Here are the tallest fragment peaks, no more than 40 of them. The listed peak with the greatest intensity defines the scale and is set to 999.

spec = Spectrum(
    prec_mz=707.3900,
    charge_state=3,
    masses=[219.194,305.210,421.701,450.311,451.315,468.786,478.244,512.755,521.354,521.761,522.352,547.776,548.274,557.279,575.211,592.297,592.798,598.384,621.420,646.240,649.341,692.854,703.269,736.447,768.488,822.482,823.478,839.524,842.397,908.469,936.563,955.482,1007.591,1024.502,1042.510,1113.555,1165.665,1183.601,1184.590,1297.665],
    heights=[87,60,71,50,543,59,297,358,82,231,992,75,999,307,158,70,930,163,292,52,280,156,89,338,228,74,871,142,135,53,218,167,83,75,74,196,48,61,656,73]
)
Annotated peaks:
* 305.21 = intact tag
* 451.32 = y1
* 621.42 = y3
* 736.45 = y4
* 823.48 = y5
Likeliest peptide: (itraq8)-ASSDASIFTP(ox)SDLGK(itraq8)
Confidence: 40%
Competing matches: another sequence or form [60%]

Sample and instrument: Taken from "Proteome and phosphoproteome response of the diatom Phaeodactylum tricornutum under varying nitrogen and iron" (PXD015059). The sample analysed here came from Phaeodactylum tricornutum. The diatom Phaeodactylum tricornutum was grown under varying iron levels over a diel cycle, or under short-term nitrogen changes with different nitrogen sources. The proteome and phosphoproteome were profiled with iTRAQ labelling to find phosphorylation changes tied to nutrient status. Conditions of this sample: material: cells. Proteolysis was carried out with trypsin. Acquisition was done on LTQ Orbitrap Velos.